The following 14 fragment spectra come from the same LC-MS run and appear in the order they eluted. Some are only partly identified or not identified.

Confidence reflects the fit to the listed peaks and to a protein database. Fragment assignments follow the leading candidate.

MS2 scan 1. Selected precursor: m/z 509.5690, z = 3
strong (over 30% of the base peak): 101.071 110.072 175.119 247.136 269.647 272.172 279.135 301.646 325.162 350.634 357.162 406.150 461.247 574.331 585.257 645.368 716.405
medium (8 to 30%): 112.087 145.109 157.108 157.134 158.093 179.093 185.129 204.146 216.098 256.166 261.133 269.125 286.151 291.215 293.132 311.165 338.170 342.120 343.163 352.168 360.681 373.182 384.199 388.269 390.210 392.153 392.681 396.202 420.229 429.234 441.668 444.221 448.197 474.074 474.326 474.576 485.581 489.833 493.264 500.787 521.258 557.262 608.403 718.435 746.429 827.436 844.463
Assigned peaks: {"175.12": "y1", "390.21": "y3", "461.25": "y4", "574.33": "y5", "645.37": "y6", "716.41": "y7", "844.46": "y8", "342.12": "b4++", "406.15": "b5++", "441.67": "b6++", "157.11": "y1-H2O", "158.09": "y1-NH3", "286.15": "y2-NH3", "373.18": "y3-NH3", "444.22": "y4-NH3", "827.44": "y8-NH3", "448.20": "b3-H3PO4", "585.26": "b4-H3PO4", "293.13": "b4-H3PO4++", "357.16": "b5-H3PO4++", "392.68": "b6-H3PO4++", "157.13": "internal AI-CO", "185.13": "internal AI", "216.10": "internal SQ", "256.17": "internal AAI", "101.07": "immonium Q", "110.07": "immonium H", "112.09": "immonium R-NH3", "145.11": "whole tag"}
Assignment: [+144.1021]-S[+79.9663]M[+15.9949]SHQAAIASQR
Estimated confidence: 65%
Not ruled out: [+144.1021]-SM[+15.9949]S[+79.9663]HQAAIASQR, 35%
Same sequence; the site is what is uncertain.
Species: Mus musculus

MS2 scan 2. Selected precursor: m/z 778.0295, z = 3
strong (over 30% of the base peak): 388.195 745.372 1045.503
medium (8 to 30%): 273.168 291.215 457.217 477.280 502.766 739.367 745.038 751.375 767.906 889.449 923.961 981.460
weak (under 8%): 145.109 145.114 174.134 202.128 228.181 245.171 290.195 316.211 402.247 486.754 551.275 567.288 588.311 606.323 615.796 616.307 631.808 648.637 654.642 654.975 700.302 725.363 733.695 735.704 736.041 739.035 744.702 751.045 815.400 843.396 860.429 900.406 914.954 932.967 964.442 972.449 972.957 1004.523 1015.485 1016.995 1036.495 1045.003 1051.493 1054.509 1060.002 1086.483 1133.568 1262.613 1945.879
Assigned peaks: {"291.22": "y1", "477.28": "y3", "606.32": "y4", "1004.52": "y8", "502.77": "y8++", "1133.57": "y9", "567.29": "y9++", "1262.61": "y10", "631.81": "y10++", "767.91": "y11++", "889.45": "y14++", "972.96": "y15++", "202.13": "b1", "273.17": "b2", "388.20": "b3", "402.25": "y2-H2O", "588.31": "y4-H2O", "923.96": "y15-H3PO4++", "964.44": "y15-NH3++", "1017.00": "y17-H3PO4++", "457.22": "b4-H3PO4", "700.30": "b7-H3PO4", "486.75": "b8-H3PO4++", "551.28": "b9-H3PO4++", "615.80": "b10-H3PO4++", "972.45": "b17-H3PO4++", "174.13": "a1", "245.17": "a2", "745.37": "precursor-H3PO4+++", "145.11": "whole tag"}
Assignment: [+144.1021]-GADS[+79.9663]GGEK[+144.1021]EEGANREGEK[+144.1021]
Estimated confidence: 99%
Calculated mass: 2331.0705 Da
Explained intensity: 60%
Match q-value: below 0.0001
Species: Mus musculus

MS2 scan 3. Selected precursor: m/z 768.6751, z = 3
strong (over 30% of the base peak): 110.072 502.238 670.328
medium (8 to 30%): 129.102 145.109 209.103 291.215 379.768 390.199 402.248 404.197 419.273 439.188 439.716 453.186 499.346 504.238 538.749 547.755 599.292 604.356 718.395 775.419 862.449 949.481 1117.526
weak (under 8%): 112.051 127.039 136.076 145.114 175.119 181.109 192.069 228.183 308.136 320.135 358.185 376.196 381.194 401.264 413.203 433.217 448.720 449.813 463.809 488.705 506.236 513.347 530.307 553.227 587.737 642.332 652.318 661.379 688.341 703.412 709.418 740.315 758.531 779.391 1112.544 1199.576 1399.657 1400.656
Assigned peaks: {"291.22": "y1", "419.27": "y2", "604.36": "y4", "661.38": "y5", "718.40": "y6", "775.42": "y7", "862.45": "y8", "949.48": "y9", "1112.54": "y10", "1199.58": "y11", "1399.66": "y13", "376.20": "b3", "433.22": "b4", "453.19": "b8++", "488.71": "b9++", "553.23": "b10++", "401.26": "y2-H2O", "402.25": "y2-NH3", "530.31": "y3-NH3", "358.19": "b3-H2O", "502.24": "b5-H3PO4", "599.29": "b6-H3PO4", "670.33": "b7-H3PO4", "404.20": "b8-H3PO4++", "439.72": "b9-H3PO4++", "504.24": "b10-H3PO4++", "547.76": "b11-H3PO4++", "587.74": "b11-H2O++", "181.11": "internal AH-CO", "209.10": "internal AH", "506.24": "internal PAHAE", "110.07": "immonium H", "136.08": "immonium Y", "145.11": "whole tag", "1400.66": "y13 isotope"}
Assignment: [+144.1021]-GSSGS[+79.9663]PAHAESYSSGGGGQQK[+144.1021]
Estimated confidence: 99%
Calculated mass: 2303.0059 Da
Explained intensity: 73%
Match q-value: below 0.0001
Species: Mus musculus

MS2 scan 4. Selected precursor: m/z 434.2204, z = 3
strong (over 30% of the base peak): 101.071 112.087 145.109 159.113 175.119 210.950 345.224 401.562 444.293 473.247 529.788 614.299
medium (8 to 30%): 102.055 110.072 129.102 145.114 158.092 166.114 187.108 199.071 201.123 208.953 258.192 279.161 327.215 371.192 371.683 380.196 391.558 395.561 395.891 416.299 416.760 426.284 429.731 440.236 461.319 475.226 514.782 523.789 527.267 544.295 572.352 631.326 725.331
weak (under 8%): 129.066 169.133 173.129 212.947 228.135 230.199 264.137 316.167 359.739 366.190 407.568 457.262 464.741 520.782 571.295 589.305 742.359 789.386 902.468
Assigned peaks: {"175.12": "y1", "166.11": "y2++", "258.19": "b1", "345.22": "b2", "444.29": "b3", "572.35": "b4", "158.09": "y1-NH3", "457.26": "y4-H3PO4", "544.30": "y5-H3PO4", "631.33": "y6-H3PO4", "316.17": "y6-H3PO4++", "380.20": "y7-H3PO4++", "429.73": "y8-H3PO4++", "473.25": "y9-H3PO4++", "327.22": "b2-H2O", "426.28": "b3-H2O", "514.78": "b9-H3PO4++", "230.20": "a1", "416.30": "a3", "401.56": "precursor-H3PO4+++", "159.11": "internal SV-CO", "187.11": "internal SV", "228.14": "internal VQ", "101.07": "immonium Q", "112.09": "immonium R-NH3", "145.11": "whole tag"}
Assignment: [+144.1021]-LSVQSSGS[+79.9663]RR
Estimated confidence: 80%
Not ruled out: [+144.1021]-LSVQSS[+79.9663]GSRR, 15%
Same sequence; the site is what is uncertain.
Species: Mus musculus

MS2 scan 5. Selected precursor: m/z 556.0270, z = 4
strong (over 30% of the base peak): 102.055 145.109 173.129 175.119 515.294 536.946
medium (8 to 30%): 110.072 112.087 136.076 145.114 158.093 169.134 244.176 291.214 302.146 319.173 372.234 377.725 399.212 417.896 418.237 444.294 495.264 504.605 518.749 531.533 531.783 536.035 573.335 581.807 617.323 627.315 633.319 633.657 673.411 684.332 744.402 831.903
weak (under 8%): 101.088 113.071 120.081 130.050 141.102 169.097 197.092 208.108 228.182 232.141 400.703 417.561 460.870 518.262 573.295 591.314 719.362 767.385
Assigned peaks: {"175.12": "y1", "232.14": "y2", "319.17": "y3", "418.24": "y4", "515.29": "y5", "244.18": "b1", "444.29": "b3", "573.34": "b4", "744.40": "b6", "158.09": "y1-NH3", "302.15": "y3-NH3", "531.53": "precursor-H3PO4++++", "102.06": "immonium E", "112.09": "immonium R-NH3", "145.11": "whole tag", "531.78": "precursor-H3PO4++++ isotope"}
Assignment: [+144.1021]-VSLENGEAPRERGS[+79.9663]PVSGR
Estimated confidence: 99%
Calculated mass: 2220.0770 Da
Explained intensity: 47%
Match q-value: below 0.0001
Species: Mus musculus

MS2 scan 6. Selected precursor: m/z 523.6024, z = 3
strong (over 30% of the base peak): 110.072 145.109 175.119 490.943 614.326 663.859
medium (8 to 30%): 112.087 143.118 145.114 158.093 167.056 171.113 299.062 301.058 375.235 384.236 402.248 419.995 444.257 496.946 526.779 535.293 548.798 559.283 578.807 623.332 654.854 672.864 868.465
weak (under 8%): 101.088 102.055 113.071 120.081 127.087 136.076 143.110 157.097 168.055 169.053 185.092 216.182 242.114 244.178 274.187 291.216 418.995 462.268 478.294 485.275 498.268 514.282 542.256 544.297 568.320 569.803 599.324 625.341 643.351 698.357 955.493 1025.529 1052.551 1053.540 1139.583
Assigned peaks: {"175.12": "y1", "274.19": "y2", "375.24": "y3", "244.18": "b1", "402.25": "b3", "643.35": "b6", "514.28": "b9++", "158.09": "y1-NH3", "444.26": "y4-H3PO4", "559.28": "y5-H3PO4", "535.29": "y10-H3PO4++", "578.81": "y11-H3PO4++", "614.33": "y12-H3PO4++", "384.24": "b3-H2O", "568.32": "b5-H2O", "625.34": "b6-H2O", "548.80": "b10-H3PO4++", "599.32": "b11-H3PO4++", "216.18": "a1", "490.94": "precursor-H3PO4+++", "143.12": "internal GL-CO", "157.10": "internal SP-CO", "171.11": "internal GL", "185.09": "internal SP", "242.11": "internal PSG", "112.09": "immonium R-NH3", "145.11": "whole tag"}
Assignment: [+144.1021]-VASPSGLRDS[+79.9663]TVR
Estimated confidence: 98%
Calculated mass: 1567.7841 Da
Explained intensity: 55%
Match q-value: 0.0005
Species: Mus musculus

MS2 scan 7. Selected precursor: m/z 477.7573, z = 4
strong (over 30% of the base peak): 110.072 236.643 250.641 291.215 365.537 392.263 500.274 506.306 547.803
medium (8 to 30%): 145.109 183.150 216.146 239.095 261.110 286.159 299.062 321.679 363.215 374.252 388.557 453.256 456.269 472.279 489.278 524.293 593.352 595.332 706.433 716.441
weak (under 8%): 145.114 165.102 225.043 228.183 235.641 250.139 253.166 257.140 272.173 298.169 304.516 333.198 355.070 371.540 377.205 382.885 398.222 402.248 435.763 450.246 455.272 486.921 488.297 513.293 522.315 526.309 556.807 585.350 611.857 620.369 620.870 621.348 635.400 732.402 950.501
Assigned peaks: {"291.22": "y1", "392.26": "y2", "506.31": "y3", "716.44": "y5", "216.15": "b1", "363.22": "b2", "500.27": "b3", "250.64": "b3++", "286.16": "b4++", "321.68": "b5++", "456.27": "b7++", "304.52": "b7+++", "513.29": "b8++", "374.25": "y2-H2O", "488.30": "y3-H2O", "489.28": "y3-NH3", "620.37": "y10-H3PO4++", "547.80": "b9-H3PO4++", "472.28": "a3", "455.27": "internal ALRN", "110.07": "immonium H", "145.11": "whole tag", "620.87": "y10-H3PO4++ isotope"}
Assignment: [+144.1021]-AFHAALRNS[+79.9663]PINTK[+144.1021]
Estimated confidence: 99%
Calculated mass: 1907.0022 Da
Explained intensity: 60%
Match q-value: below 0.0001
Species: Mus musculus

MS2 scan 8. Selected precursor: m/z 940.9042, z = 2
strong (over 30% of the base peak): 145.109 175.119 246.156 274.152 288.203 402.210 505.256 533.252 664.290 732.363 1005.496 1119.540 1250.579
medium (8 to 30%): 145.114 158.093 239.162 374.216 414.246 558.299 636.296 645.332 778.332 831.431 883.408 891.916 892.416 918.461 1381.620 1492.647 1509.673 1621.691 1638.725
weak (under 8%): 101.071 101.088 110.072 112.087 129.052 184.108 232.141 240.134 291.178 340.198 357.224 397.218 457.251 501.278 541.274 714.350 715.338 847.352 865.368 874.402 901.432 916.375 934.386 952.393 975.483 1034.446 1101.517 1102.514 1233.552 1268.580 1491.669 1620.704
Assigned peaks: {"175.12": "y1", "288.20": "y2", "274.15": "b1", "402.21": "b2", "533.25": "b3", "664.29": "b4", "778.33": "b5", "865.37": "b6", "952.39": "b7", "158.09": "y1-NH3", "357.22": "y3-H3PO4", "414.25": "y4-H3PO4", "501.28": "y5-H3PO4", "558.30": "y6-H3PO4", "645.33": "y7-H3PO4", "732.36": "y8-H3PO4", "831.43": "y9-H3PO4", "918.46": "y10-H3PO4", "1005.50": "y11-H3PO4", "1119.54": "y12-H3PO4", "1250.58": "y13-H3PO4", "1381.62": "y14-H3PO4", "1509.67": "y15-H3PO4", "847.35": "b6-H2O", "934.39": "b7-H2O", "1034.45": "b8-NH3", "246.16": "a1", "374.22": "a2", "505.26": "a3", "636.30": "a4", "891.92": "precursor-H3PO4++", "101.07": "immonium Q", "112.09": "immonium R-NH3", "145.11": "whole tag", "892.42": "precursor-H3PO4++ isotope"}
Assignment: [+144.1021]-EQMMNSSVSSGSGS[+79.9663]LR
Estimated confidence: 98%
Calculated mass: 1879.7927 Da
Explained intensity: 83%
Species: Mus musculus

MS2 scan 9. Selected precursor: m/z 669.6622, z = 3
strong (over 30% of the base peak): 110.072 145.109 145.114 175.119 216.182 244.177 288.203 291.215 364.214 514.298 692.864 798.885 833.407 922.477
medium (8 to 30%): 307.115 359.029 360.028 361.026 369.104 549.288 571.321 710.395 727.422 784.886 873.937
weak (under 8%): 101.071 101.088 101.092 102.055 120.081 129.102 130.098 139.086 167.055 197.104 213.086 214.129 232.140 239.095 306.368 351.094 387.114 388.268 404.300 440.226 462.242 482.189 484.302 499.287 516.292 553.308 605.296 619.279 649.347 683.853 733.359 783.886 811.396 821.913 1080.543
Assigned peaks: {"175.12": "y1", "288.20": "y2", "514.30": "y4", "727.42": "y6", "364.21": "y6++", "549.29": "y10++", "649.35": "y12++", "692.86": "y13++", "244.18": "b1", "710.40": "y6-NH3", "922.48": "y8-NH3", "1080.54": "y10-NH3", "683.85": "y13-H2O++", "784.89": "y15-H3PO4++", "833.41": "y16-H3PO4++", "811.40": "b15-H3PO4++", "216.18": "a1", "213.09": "internal PD", "214.13": "internal GR", "440.23": "internal GRPE", "102.06": "immonium E", "145.11": "whole tag"}
Assignment: [+144.1021]-VPS[+79.9663]DSSLGTPDGRPELR
Estimated confidence: 80%
Not ruled out: [+144.1021]-VPSDS[+79.9663]SLGTPDGRPELR, 15%
Same sequence; the site is what is uncertain.
Species: Mus musculus

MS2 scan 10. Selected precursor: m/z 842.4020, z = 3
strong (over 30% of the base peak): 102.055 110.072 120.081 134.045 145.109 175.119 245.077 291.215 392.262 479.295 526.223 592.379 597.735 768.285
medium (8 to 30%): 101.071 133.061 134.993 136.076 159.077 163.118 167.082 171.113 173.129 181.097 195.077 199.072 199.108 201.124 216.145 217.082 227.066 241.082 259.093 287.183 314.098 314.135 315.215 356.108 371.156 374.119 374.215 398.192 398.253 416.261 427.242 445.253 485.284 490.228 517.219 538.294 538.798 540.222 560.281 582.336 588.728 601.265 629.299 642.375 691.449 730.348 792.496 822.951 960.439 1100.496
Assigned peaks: {"291.22": "y1", "392.26": "y2", "479.30": "y3", "592.38": "y4", "691.45": "y5", "792.50": "y6", "216.15": "b1", "287.18": "b2", "374.22": "b3", "445.25": "b4", "560.28": "b5", "427.24": "b4-H2O", "629.30": "b6-H3PO4", "730.35": "b7-H3PO4", "960.44": "b9-H3PO4", "314.14": "internal PTD", "371.16": "internal PTDG", "102.06": "immonium E", "120.08": "immonium F", "145.11": "whole tag"}
Assignment: [+144.1021]-AASADS[+79.9663]TTEGTPTDGFTVLSTK[+144.1021]
Estimated confidence: 75%
Not ruled out: [+144.1021]-AASADST[+79.9663]TEGTPTDGFTVLSTK[+144.1021], 15%; [+144.1021]-AASADSTT[+79.9663]EGTPTDGFTVLSTK[+144.1021], 5%
Same sequence; the site is what is uncertain.
Species: Mus musculus

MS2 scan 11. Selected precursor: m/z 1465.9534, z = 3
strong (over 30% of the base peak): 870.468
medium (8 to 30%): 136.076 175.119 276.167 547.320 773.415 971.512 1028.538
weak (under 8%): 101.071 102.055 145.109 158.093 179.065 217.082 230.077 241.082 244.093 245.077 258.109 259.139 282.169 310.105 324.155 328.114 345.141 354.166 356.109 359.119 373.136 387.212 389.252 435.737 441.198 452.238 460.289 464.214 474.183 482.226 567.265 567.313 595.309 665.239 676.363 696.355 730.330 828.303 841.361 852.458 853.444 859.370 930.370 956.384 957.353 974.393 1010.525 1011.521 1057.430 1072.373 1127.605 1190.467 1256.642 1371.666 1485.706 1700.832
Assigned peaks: {"175.12": "y1", "276.17": "y2", "389.25": "y3", "460.29": "y4", "547.32": "y5", "676.36": "y6", "773.42": "y7", "387.21": "y7++", "870.47": "y8", "435.74": "y8++", "971.51": "y9", "1028.54": "y10", "1127.61": "y11", "1256.64": "y12", "1371.67": "y13", "1485.71": "y14", "282.17": "b1", "665.24": "b4", "828.30": "b5", "957.35": "b6", "1072.37": "b7", "158.09": "y1-NH3", "259.14": "y2-NH3", "852.46": "y8-H2O", "853.44": "y8-NH3", "1010.53": "y10-H2O", "1011.52": "y10-NH3", "452.24": "b3-H3PO4", "567.27": "b4-H3PO4", "730.33": "b5-H3PO4", "859.37": "b6-H3PO4", "974.39": "b7-H3PO4", "1190.47": "b9-H3PO4", "217.08": "internal DT", "230.08": "internal ND", "244.09": "internal DQ", "245.08": "internal ED", "258.11": "internal QE", "324.16": "internal PPE", "345.14": "internal TDQ", "359.12": "internal NDE", "373.14": "internal DQE", "474.18": "internal TDQE", "482.23": "internal PPESA", "595.31": "internal PPESAI", "101.07": "immonium Q", "102.06": "immonium E", "136.08": "immonium Y", "145.11": "whole tag"}
Assignment: [+144.1021]-HTS[+79.9663]DYEDTDTEGGAYTDQELDETLNDEVGTPPESAITR
Estimated confidence: 60%
Not ruled out: [+144.1021]-HT[+79.9663]SDYEDTDTEGGAYTDQELDETLNDEVGTPPESAITR, 35%
Same sequence; the site is what is uncertain.
Species: Mus musculus

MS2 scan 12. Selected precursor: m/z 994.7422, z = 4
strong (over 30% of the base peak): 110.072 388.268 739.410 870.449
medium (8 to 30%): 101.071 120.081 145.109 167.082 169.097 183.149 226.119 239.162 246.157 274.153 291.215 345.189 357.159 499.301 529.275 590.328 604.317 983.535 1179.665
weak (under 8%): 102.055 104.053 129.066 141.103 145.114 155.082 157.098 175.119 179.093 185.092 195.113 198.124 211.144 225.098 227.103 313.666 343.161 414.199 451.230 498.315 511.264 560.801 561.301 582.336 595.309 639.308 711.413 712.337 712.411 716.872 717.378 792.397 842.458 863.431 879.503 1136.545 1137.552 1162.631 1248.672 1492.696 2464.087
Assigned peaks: {"291.22": "y1", "388.27": "y2", "1179.67": "y9", "590.33": "y9++", "274.15": "b1", "345.19": "b2", "529.28": "b4", "739.41": "b6", "870.45": "b7", "983.54": "b8", "560.80": "b9++", "604.32": "b10++", "716.87": "b12++", "498.32": "y3-H2O", "499.30": "y3-NH3", "712.41": "y5-NH3", "1162.63": "y9-NH3", "1248.67": "y10-H3PO4", "511.26": "b4-H2O", "595.31": "b10-H2O++", "246.16": "a1", "711.41": "a6", "842.46": "a7", "141.10": "internal AP-CO", "157.10": "internal PS-CO", "167.08": "internal PS-H2O", "169.10": "internal AP", "183.15": "internal PL-CO", "185.09": "internal PS", "195.11": "internal PP", "198.12": "internal PQ-CO", "211.14": "internal PL", "225.10": "internal HS", "226.12": "internal PQ", "357.16": "internal PQM", "451.23": "internal PPQQ", "101.07": "immonium Q", "102.06": "immonium E", "104.05": "immonium M", "110.07": "immonium H", "120.08": "immonium F", "145.11": "whole tag", "717.38": "b12++ isotope"}
Assignment: [+144.1021]-EAPSPLMIHSPQMPQFQSLTHQS[+79.9663]PPQQNVQPK[+144.1021]
Estimated confidence: 75%
Not ruled out: [+144.1021]-EAPSPLMIHSPQMPQFQS[+79.9663]LTHQSPPQQNVQPK[+144.1021], 10%; [+144.1021]-EAPSPLMIHSPQMPQFQSLT[+79.9663]HQSPPQQNVQPK[+144.1021], 5%
Same sequence; the site is what is uncertain.
Species: Mus musculus

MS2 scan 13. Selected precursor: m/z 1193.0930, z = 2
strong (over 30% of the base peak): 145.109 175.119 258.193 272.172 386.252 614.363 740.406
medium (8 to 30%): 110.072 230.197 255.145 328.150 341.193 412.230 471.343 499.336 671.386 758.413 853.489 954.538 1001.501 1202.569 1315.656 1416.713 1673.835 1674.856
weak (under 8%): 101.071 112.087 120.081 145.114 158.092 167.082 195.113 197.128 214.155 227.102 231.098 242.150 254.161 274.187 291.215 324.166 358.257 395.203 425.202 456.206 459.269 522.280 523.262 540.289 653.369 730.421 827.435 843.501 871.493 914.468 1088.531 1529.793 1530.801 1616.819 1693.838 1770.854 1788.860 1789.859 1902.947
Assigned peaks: {"175.12": "y1", "272.17": "y2", "258.19": "b1", "386.25": "b2", "499.34": "b3", "614.36": "b4", "671.39": "b5", "758.41": "b6", "871.49": "b7", "158.09": "y1-NH3", "254.16": "y2-H2O", "255.15": "y2-NH3", "341.19": "y3-H3PO4", "412.23": "y4-H3PO4", "540.29": "y5-H3PO4", "827.44": "y8-H3PO4", "914.47": "y9-H3PO4", "1001.50": "y10-H3PO4", "1088.53": "y11-H3PO4", "1202.57": "y12-H3PO4", "1315.66": "y13-H3PO4", "1416.71": "y14-H3PO4", "1673.84": "y17-H3PO4", "1788.86": "y18-H3PO4", "653.37": "b5-H2O", "740.41": "b6-H2O", "853.49": "b7-H2O", "954.54": "b8-H2O", "1529.79": "b14-H2O", "1616.82": "b15-H2O", "230.20": "a1", "358.26": "a2", "471.34": "a3", "730.42": "a6", "843.50": "a7", "214.16": "internal QL-CO", "242.15": "internal QL", "101.07": "immonium Q", "112.09": "immonium R-NH3", "145.11": "whole tag", "1530.80": "b14-H2O isotope"}
Assignment: [+144.1021]-LQLDGSLTLNSSSSSLQAS[+79.9663]PR
Estimated confidence: 99%
Calculated mass: 2384.1706 Da
Explained intensity: 87%
Species: Mus musculus

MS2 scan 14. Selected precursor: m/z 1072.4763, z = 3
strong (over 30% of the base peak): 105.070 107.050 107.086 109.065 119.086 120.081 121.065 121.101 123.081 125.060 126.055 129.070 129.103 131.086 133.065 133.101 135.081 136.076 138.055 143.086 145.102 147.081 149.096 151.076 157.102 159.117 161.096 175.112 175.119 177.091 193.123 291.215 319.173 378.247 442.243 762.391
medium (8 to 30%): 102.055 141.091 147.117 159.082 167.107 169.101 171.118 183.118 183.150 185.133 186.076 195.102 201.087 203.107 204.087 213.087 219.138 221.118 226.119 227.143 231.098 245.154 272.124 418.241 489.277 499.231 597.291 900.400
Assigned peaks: {"175.12": "y1", "319.17": "y3", "418.24": "y4", "489.28": "y5", "762.39": "y7", "442.24": "b3-H3PO4", "900.40": "b7-H3PO4", "102.06": "immonium E"}
Assignment: [+144.1021]-LDS[+79.9663]PPPS[+79.9663]PITEASEAAEAAEADSWAVSGR
Estimated confidence: 90%
Calculated mass: 3214.3867 Da
Explained intensity: 12%
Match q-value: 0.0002
Species: Mus musculus

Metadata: The specimen is from Mus musculus. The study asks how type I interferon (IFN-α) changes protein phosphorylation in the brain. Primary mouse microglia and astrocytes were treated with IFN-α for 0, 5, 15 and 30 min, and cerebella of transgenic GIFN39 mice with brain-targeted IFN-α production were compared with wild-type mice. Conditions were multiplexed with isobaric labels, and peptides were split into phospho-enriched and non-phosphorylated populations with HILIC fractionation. Sample conditions: material: primary astrocytes; extract: singly phosphorylated peptides; fraction: 2. Proteolysis was carried out with trypsin. The measurements were made on Q Exactive.